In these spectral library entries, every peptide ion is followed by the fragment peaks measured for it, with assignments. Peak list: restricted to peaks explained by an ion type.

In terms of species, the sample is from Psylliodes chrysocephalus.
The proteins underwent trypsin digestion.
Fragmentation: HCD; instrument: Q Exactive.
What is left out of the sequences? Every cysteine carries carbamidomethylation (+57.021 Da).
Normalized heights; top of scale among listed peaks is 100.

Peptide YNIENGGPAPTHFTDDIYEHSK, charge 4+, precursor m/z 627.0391
172.072 9 int. NG
215.139 20 int. IE-CO
234.144 11 y2
243.133 16 int. IE
249.160 64 int. IY-CO
261.087 22 b2-NH3
277.156 26 int. IY
278.113 100 b2
371.204 23 y3
391.196 12 b3
500.244 14 y4
520.237 12 b4
586.606 16 y15^3
646.286 10 y5-NH3
663.308 43 y5
696.316 26 y11^2
730.314 9 b7-H2O
731.305 16 b7-NH3
748.325 12 b7
786.357 18 y13-H2O^2
795.365 87 y13^2
830.887 19 y14^2
879.410 41 y15^2
891.418 10 y7
907.923 15 y16^2
936.431 20 y17^2
993.458 18 y18^2
1006.443 12 y8
1049.468 16 y19-NH3^2
1057.968 9 y19^2
1107.496 15 y9
1254.566 15 y10
Probability correct: 99%

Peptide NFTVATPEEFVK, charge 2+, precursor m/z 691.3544
120.081 42 imm. F
129.102 14 y1-H2O
130.086 9 y1-NH3
147.113 21 y1
173.128 22 int. TV-CO
183.113 7 int. TV-H2O
201.123 18 int. TV
227.102 9 int. PE
234.123 100 a2
245.092 11 b2-NH3
246.181 7 y2
262.119 59 b2
345.156 53 b3-H2O
356.146 12 int. PEE
363.165 22 b3
393.248 10 y3
444.223 15 b4-H2O
503.215 11 int. PEEF
522.296 8 y4
602.278 8 int. PEEFV
634.337 6 y11^2
682.353 7 precursor-H2O^2
748.388 50 y6
849.437 29 y7
920.471 56 y8
1019.540 33 y9
1120.590 41 y10
1267.662 10 y11
Probability correct: 99%

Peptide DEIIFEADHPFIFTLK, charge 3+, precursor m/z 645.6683
147.113 14 y1
199.181 12 int. II-CO
215.139 3 int. TL
217.082 51 a2
221.128 3 int. FT-CO
227.175 7 int. II
233.165 12 int. IF-CO
245.077 100 b2
249.123 8 int. FT
260.197 9 y2
261.159 8 int. IF
277.119 9 int. FE
324.129 4 int. ADH
330.166 5 a3
348.156 3 int. FEA
358.161 26 b3
361.244 7 y3
390.205 3 int. IFE
453.177 3 int. EADH
463.182 3 int. FEAD
501.791 5 y8^2
508.313 7 y4
559.309 3 y9^2
594.826 10 y10^2
650.341 8 y11-H2O^2
659.345 13 y11^2
723.875 5 y12-H2O^2
732.880 45 y12^2
789.422 28 y13^2
845.962 7 y14^2
865.520 32 y7
1002.575 6 y8
1117.609 5 y9
1188.627 6 y10
1300.644 3 y11-NH3
1317.681 5 y11
Probability correct: 99%

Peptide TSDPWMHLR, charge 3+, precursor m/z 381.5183
86.097 23 imm. L/I
104.053 5 imm. M
110.072 7 imm. H
159.092 20 imm. W
161.092 38 a2
171.076 7 b2-H2O
175.072 10 int. SD-CO
175.119 24 y1
185.092 12 int. DP-CO
189.087 15 b2
203.067 8 int. SD
213.087 8 int. DP
213.134 4 y3^2
251.150 2 int. HL
256.144 19 int. PW-CO
280.483 6 y6^3
284.139 26 int. PW
286.102 5 b3-H2O
288.202 17 y2
300.118 2 int. SDP
363.180 9 y5-NH3^2
371.693 10 y5^2
399.165 4 int. DPW
420.221 100 y6^2
425.262 33 y3
477.733 7 y7^2
512.239 2 y8-H2O^2
521.248 4 y8^2
556.303 58 y4
742.383 41 y5
839.432 12 y6
Probability correct: 99%

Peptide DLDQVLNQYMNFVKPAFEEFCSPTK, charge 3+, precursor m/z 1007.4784
228.134 8 int. QV
229.118 49 b2
244.092 36 int. DQ
343.161 21 int. DQV
344.146 34 b3
345.212 20 y3
361.173 31 y6-H2O^2
432.244 12 y4
472.203 53 b4
553.265 7 b5-H2O
554.249 10 b5-NH3
571.273 45 b5
656.804 9 y11^2
720.849 36 y12^2
721.340 11 y6-H2O
739.349 9 y6
761.370 7 y13-H2O^2
900.940 11 y15^2
909.424 7 b8-NH3
926.449 8 b8
966.453 22 y16^2
997.435 7 y8
1047.987 34 y17^2
1103.517 20 y18-NH3^2
1112.027 8 y18^2
1112.521 21 y18^2+i
1160.539 8 y19-NH3^2
1169.047 61 y19^2
1217.066 10 y20-NH3^2
1217.576 18 y20-NH3^2+i
1225.588 82 y20^2
1275.123 26 y21^2
1312.589 100 y11
1440.674 35 y12
1539.751 10 y13
Probability correct: 99%

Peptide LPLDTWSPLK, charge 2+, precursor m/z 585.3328
84.081 7 imm. K-NH3
86.097 62 imm. L/I
129.102 14 y1-H2O
130.086 10 y1-NH3
147.113 23 y1
159.092 6 imm. W
183.149 60 a2
201.123 12 int. LD-CO
211.144 42 b2
229.118 4 int. LD
260.198 6 y2
324.230 3 b3
326.171 13 int. PLD
357.249 25 y3
439.255 4 b4
444.282 12 y4
519.784 8 y9-H2O^2
528.790 100 y9^2
630.364 7 y5
700.329 3 int. PLDTWS
731.409 15 y6
795.398 3 b7-H2O
828.426 2 y7-H2O
846.435 45 y7
959.519 36 y8
1056.572 16 y9
Probability correct: 99%